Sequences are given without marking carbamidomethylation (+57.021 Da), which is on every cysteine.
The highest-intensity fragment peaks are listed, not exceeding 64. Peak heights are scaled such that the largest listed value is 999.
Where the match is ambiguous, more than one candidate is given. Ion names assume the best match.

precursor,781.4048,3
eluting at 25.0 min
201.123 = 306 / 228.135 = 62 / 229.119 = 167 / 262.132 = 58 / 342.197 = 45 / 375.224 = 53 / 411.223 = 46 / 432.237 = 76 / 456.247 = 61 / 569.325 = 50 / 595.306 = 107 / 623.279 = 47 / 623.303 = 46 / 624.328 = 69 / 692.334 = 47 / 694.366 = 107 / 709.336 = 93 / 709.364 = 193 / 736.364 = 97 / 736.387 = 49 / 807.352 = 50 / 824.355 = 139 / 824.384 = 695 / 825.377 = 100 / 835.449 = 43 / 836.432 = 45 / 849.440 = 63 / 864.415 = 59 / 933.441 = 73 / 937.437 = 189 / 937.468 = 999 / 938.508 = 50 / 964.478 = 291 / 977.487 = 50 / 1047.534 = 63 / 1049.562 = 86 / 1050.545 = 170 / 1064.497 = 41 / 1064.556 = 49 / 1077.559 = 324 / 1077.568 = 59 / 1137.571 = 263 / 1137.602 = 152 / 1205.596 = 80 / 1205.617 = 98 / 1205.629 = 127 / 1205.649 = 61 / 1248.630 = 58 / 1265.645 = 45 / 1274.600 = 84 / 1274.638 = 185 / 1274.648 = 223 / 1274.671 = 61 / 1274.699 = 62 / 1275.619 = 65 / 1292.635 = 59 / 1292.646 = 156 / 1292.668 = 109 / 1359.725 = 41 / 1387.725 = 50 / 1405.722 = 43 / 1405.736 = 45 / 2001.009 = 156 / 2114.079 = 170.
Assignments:
- 375.224: y3+ +LDK
- 432.237: y4+ +G
- 595.306: y5+ +Y
- 709.364: y6+ +N
- 824.384: y7+ +D
- 937.468: y8+ +I
- 1050.545: y9+ +L
- 1137.571: y10+ +S
- 1265.645: y11+ +Q
- 2001.009: y17+
- 2114.079: y18+ +I
- 229.119: b2+ +DI
- 342.197: b3+ +I
- 456.247: b4+ +N
- 569.325: b5+ +I
- 964.478: b8+ +EHE
- 1077.559: b9+ +I
- 1205.617: b10+ +Q
- 1292.646: b11+ +S
- 1405.736: b12+ +L
- 692.334: y6-NH3+
- 807.352: y7-NH3+
- 1248.630: y11-NH3+
- 624.328: y11-H2O++
- 1274.638: b11-H2O+
- 1275.619: b11-NH3+
- 1387.725: b12-H2O+
- 694.366: b12-H2O++
- 201.123: a2+
- 1049.562: a9+
- 228.135: internal-IN
Likeliest peptide: DIINIEHEIQSLIDNYGLDK
Match confidence: very high
Chemical formula: C103H164N26O36
Theoretical neutral mass: 2341.1802 Da
Error: +5.3 ppm
Intensity explained: 67%
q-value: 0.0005
Protein match: Alpha-actinin, sarcomeric (A0A913I904)
Location: 596-615
Protein's organism: Strongyloides stercoralis

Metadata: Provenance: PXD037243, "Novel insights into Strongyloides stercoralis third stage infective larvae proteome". The sample originates from Strongyloides stercoralis. Protein digestion was performed with trypsin. Instrument of acquisition: TripleTOF 5600.